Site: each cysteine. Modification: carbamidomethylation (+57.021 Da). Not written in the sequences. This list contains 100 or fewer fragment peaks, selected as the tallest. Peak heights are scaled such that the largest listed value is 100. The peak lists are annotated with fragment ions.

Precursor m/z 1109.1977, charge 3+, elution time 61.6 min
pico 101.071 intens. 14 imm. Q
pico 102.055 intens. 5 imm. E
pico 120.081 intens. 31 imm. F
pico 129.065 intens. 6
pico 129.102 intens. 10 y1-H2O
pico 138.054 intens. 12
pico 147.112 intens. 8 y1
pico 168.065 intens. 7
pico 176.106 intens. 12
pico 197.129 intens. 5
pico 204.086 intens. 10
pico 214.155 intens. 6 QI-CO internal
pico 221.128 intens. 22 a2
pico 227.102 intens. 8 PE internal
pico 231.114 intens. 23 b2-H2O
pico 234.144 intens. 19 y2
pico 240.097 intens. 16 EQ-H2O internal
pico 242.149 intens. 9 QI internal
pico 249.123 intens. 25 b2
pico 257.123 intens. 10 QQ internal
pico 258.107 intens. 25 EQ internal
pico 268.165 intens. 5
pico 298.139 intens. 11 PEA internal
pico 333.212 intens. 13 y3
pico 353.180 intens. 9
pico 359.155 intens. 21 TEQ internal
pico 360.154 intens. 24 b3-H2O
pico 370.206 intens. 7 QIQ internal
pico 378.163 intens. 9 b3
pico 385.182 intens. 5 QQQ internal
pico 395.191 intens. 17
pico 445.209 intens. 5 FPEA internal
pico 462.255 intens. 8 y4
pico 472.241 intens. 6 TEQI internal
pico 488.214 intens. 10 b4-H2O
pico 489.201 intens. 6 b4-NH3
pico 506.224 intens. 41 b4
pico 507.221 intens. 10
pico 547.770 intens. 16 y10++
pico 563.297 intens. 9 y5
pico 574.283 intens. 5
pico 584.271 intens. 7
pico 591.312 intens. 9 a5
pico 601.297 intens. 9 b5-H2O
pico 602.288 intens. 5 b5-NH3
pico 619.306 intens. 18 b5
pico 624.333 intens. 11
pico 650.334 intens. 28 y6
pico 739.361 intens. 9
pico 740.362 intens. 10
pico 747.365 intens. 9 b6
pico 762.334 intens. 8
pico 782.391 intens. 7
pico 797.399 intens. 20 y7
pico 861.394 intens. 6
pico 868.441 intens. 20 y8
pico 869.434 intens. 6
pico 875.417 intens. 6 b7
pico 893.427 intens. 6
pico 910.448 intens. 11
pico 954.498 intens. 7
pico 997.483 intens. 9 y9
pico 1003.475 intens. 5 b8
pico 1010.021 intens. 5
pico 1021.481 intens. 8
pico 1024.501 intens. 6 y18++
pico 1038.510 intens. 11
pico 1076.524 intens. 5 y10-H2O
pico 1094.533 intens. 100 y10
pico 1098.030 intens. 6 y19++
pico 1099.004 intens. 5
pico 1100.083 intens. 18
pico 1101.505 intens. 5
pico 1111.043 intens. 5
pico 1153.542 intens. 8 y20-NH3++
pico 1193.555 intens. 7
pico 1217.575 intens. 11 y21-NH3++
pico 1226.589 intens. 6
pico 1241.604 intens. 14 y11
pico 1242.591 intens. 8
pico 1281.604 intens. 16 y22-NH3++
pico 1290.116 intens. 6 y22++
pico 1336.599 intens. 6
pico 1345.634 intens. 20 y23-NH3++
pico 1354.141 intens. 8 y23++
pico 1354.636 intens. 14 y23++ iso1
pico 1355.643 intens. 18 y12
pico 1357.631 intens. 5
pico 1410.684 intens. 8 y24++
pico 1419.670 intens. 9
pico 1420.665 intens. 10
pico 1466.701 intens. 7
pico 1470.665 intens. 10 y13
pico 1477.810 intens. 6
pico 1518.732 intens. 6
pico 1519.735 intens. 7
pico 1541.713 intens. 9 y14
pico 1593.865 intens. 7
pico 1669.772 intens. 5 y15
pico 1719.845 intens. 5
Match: FTEQIQQQQFHLQQADNFPEAFSTEVSK, 0.99
Modified residues: none | Molecular formula: C148H217N39O49 | Intensity explained: 72% | From protein: Coiled-coil domain-containing protein 146 (CCDC146, Q8IYE0) | Residues: 95-122 | Neutral mass: 3324.571 Da | Order not shown by the fragments: F1-T2, H11-Q13

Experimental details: The sample is from Homo sapiens. Sample details: material: ejaculated spermatozoa. Protein digestion was performed with trypsin. Fragmentation mode: HCD.